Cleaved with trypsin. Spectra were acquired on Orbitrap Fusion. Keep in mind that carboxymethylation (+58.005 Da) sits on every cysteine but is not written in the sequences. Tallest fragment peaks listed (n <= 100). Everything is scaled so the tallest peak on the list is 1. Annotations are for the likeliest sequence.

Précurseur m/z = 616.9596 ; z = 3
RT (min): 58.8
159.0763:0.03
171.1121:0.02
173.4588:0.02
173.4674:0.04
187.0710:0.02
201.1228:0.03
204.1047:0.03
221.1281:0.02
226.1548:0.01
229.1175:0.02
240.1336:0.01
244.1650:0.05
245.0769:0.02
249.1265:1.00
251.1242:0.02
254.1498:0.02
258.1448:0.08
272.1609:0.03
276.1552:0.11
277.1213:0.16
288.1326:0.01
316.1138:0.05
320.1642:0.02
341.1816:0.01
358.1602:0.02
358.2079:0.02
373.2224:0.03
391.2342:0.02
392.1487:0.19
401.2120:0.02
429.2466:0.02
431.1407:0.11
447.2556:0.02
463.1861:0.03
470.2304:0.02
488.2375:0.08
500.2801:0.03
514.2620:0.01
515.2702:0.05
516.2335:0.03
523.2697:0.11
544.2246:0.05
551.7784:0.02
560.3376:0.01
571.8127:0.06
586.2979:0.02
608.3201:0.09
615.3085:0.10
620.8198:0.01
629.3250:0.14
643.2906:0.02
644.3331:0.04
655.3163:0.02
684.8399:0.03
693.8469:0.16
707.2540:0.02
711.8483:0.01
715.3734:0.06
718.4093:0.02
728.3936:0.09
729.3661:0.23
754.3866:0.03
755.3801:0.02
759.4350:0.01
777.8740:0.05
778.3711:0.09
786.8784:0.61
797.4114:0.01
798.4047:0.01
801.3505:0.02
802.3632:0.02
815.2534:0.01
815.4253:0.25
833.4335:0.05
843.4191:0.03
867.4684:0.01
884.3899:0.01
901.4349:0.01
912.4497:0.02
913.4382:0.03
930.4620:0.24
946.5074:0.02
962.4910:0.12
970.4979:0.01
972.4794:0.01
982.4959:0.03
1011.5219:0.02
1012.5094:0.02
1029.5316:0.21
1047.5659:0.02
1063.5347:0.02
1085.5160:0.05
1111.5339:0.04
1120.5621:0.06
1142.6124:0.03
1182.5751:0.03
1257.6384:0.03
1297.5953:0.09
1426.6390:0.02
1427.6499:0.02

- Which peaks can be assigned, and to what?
  276.1552,y2 +EK
488.2375,y4 +PD
644.3331,y5 +R
715.3734,y6 +A
930.4620,y8 +NT
1029.5316,y9 +V
515.2702,y9^2+
1142.6124,y10 +I
571.8127,y10^2+
1257.6384,y11 +D
629.3250,y11^2+
693.8469,y12^2+ +E
729.3661,y13^2+ +A
786.8784,y14^2+ +D
843.4191,y15^2+ +L
277.1213,b2 +M[+31.9898]L
392.1487,b3 +D
463.1861,b4 +A
707.2540,b6 +ED
258.1448,y2-H2O
798.4047,y7-H2O
912.4497,y8-H2O
913.4382,y8-NH3
1011.5219,y9-H2O
1012.5094,y9-NH3
684.8399,y12-H2O^2+
777.8740,y14-H2O^2+
249.1265,a2
159.0763,int(DA-CO)
187.0710,int(DA)
201.1228,int(LD-CO)
229.1175,int(LD)
245.0769,int(ED)
316.1138,int(DAE)
358.1602,int(EDI)
431.1407,int(DAED)
778.3711,y14-H2O^2+ isotope

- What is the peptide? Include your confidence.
  M[+31.9898]LDAEDIVNTARPDEK 90%